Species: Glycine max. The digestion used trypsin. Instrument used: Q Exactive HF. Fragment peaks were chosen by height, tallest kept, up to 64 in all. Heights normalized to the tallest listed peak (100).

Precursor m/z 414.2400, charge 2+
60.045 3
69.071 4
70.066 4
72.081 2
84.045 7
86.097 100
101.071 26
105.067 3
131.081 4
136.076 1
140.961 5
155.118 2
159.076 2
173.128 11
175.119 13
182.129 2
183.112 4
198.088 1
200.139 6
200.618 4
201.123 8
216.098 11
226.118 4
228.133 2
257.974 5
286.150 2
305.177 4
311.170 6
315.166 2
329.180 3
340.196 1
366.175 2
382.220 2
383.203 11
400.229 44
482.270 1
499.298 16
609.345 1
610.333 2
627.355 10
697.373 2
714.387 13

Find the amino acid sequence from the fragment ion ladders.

The precursor's neutral mass is 826.465 Da, given m/z 414.2400 and charge 2+.

Start at 19.018 (water plus a proton) and follow the y series from the C-terminus:
y1 175.119: +156.101 = R
y3 400.229: +225.110 = possibly P + Q (order not shown)
y4 499.298: +99.069 = V
y5 627.355: +128.057 = Q
y6 714.387: +87.032 = S
From the last y ion to the intact peptide (MH+): 113.09 = L/I

b fragments, read from the N-terminus, starting with one proton (1.007):
b2 201.123: +200.116 = possibly L/I + S, or T + V (order not shown)
b3 329.180: +128.057 = Q

From these steps alone: LSQV<gap 225.110>R. L is written for L/I.

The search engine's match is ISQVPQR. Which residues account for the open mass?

The gap of 225.110 is PQ, calculated 225.111.
The whole peptide comes to 826.466 Da, against 826.465 measured.

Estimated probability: 99%
Ions assigned:
* 86.097 = imm. L/I
* 400.229 = y3
* 101.071 = imm. Q
* 499.298 = y4
* 714.387 = y6
* 175.119 = y1
* 173.128 = a2
* 383.203 = y3-17
* 216.098 = internal SQ
* 627.355 = y5
* 201.123 = b2
* 84.045 = imm. Q-17
* 311.170 = b3-18
* 200.139 = internal QV-28
* 183.112 = b2-18
* 226.118 = internal PQ
* 70.066 = imm. P
* 60.045 = imm. S
* 329.180 = b3
* 610.333 = y5-17
* 382.220 = y3-18
* 315.166 = internal SQV
* 72.081 = imm. V
* 228.133 = internal QV
* 286.150 = y2-17
* 482.270 = y4-17
* 198.088 = internal SQ-18